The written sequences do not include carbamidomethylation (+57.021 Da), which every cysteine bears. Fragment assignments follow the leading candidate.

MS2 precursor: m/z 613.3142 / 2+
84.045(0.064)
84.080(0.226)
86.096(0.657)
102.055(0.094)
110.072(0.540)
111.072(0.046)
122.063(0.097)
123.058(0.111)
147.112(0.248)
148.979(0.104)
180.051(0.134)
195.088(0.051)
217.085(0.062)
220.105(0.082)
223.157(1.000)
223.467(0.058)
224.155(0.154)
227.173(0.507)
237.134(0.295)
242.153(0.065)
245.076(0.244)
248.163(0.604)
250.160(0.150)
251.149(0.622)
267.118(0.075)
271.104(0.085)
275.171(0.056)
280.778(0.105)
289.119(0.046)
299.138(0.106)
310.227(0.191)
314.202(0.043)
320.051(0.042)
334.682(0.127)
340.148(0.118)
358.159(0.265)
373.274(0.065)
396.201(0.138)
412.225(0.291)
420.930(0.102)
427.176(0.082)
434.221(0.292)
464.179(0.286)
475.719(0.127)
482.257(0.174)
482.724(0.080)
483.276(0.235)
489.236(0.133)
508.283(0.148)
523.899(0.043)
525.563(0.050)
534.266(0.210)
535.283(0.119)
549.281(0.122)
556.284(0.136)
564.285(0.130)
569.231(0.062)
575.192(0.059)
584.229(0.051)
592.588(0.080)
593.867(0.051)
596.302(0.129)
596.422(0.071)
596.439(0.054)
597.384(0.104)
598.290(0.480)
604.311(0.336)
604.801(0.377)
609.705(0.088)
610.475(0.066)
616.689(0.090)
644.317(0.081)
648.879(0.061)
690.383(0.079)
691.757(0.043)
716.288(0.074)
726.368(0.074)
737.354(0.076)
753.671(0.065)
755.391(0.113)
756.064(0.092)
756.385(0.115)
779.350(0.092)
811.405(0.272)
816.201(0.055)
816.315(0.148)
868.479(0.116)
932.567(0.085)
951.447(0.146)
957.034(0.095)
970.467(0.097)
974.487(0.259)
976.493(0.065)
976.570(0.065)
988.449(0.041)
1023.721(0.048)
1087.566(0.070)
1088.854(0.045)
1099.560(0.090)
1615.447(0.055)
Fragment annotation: 147.112 -> y_1+ +K, 275.171 -> y_3+ +AG, 412.225 -> y_4+ +H, 483.276 -> y_5+ +A, 334.682 -> y_7++ +NA, 755.391 -> y_8+ +S, 868.479 -> y_9+ +L, 245.076 -> b_2+ +ED, 358.159 -> b_3+ +L, 951.447 -> b_9+, 737.354 -> y_8-H2O+, 340.148 -> b_3-H2O+, 102.055 -> a_1+, 217.085 -> a_2+, 604.311 -> precursor-H2O++, 604.801 -> precursor-NH3++, 84.045 -> E-H2O immonium, 84.080 -> K-NH3 immonium, 86.096 -> L/I immonium, 110.072 -> H immonium
Sequence: EDLLSNAAHAGK
Match probability: 99%
Formula: C51H84N16O19; Precursor error: +3.2 ppm; Share of listed intensity explained: 29%; Bond coverage: 8 of 11; From protein: 4-aminobutyrate aminotransferase, mitochondrial (ABAT, A0A5F5PIM6); Position in protein: 402-413; Protein's organism: Equus caballus; Observed mass: 1224.614 Da; Order not fixed by the main ion series: E1-D2, N6-A7, A10-G11

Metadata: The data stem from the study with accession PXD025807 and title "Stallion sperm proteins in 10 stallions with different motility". The sample was sourced from Equus caballus. The sample: material: spermatozoa; method: reversed-phase UHPLC, positive ESI, Q-TOF, auto MS/MS, label-free. Digestion enzyme: trypsin. Fragmented by CID.